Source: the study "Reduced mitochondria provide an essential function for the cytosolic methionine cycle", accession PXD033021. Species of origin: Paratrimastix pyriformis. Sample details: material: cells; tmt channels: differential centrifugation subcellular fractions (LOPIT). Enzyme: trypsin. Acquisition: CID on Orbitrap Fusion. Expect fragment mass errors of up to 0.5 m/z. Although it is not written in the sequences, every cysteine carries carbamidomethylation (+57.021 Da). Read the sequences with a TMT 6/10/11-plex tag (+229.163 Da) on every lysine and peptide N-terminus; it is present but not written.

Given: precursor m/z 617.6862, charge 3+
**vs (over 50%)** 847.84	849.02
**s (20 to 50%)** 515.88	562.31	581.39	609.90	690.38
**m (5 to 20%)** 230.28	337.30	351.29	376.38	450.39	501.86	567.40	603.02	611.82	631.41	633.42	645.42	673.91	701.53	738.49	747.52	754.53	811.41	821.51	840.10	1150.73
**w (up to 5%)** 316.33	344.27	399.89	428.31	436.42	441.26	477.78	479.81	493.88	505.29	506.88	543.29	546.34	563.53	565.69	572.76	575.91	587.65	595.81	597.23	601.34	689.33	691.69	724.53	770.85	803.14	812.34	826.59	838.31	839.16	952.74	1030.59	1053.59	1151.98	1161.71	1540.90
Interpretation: NKPTMMGAGEK
Est. probability: 0.99
Mods: only the fixed ones
Chemical formula: C71[13C]12H142N17[15N]3O22S2
Calculated monoisotopic mass: 1850.0363 Da
Mass error: +0.3 ppm
Intensity explained: 50%
Bond coverage: 10 of 10
Protein match: Actin 2 (PAPYR_5869, A0ABQ8UGT6)
Species: Paratrimastix pyriformis
Observed mass: 1850.037 Da
Residues the ladder does not order: none
Peak annotations:
ion	m/z
b1	344.27
b2 2+	351.29
y1	376.38
b4 2+	450.39
y2	505.29
b5-H2O 2+	506.88
b5 2+	515.88
y3	562.31
b6 2+	581.39
b7 2+	609.90
parent-H2O 3+	611.82
y4	633.42
b8 2+	645.42
b9 2+	673.91
y5	690.38
b2	701.53
b10 2+	738.49
y10 2+	754.53
y6	821.51
y7	952.74
y8	1053.59
y9	1150.73
b6	1161.71